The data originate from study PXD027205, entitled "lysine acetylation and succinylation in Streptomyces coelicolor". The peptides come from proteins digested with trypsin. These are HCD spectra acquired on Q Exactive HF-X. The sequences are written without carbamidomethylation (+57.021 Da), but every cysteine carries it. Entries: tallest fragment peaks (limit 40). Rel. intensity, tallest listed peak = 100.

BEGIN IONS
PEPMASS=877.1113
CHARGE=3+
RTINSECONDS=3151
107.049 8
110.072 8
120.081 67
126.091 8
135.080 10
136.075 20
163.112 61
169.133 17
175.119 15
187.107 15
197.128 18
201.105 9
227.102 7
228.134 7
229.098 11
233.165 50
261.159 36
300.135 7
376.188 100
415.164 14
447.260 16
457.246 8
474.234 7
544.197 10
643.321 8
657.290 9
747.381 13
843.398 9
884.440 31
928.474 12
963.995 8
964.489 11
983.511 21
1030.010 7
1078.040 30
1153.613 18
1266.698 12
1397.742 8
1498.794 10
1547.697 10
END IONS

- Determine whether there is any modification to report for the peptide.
  Yes, report acetylation on K14.

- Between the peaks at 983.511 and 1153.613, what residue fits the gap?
  The gap equals 170.102 and corresponds to lysine (K) with acetylation, which has a residue mass of 170.106.

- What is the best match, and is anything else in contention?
  1. FLDVPMADELTMLK[Acetyl]VHCEAVLR	99%

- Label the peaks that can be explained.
  y1 = 175.119, y6 = 747.381, y7 = 884.440, y8 = 983.511, y9 = 1153.613, y10 = 1266.698, y11 = 1397.742, y12 = 1498.794, y15++ = 928.474, y16++ = 963.995, y18++ = 1078.040, b2 = 261.159, b3 = 376.188, b4-H2O = 457.246, a2 = 233.165, internal VP-CO = 169.133, internal VP = 197.128, internal PMA = 300.135, internal PMAD = 415.164, internal PMADEL = 657.290, imm. H = 110.072, imm. F = 120.081, imm. K(ac)-NH3 = 126.091, y16++ 13C = 964.489

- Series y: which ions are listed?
  y1, y6, y7, y8, y9, y10, y11, y12, y15, y16 and y18.

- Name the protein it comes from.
  Dehydrogenase (SCO4764, O86803), residues 95 to 116.

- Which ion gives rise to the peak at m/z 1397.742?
  The peak at m/z 1397.742 is y11: the last 11 residues (MLKVHCEAVLR), charge 1+.

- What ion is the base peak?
  The identity of the m/z 376.188 peak is b3: the first 3 residues (FLD), charge 1+.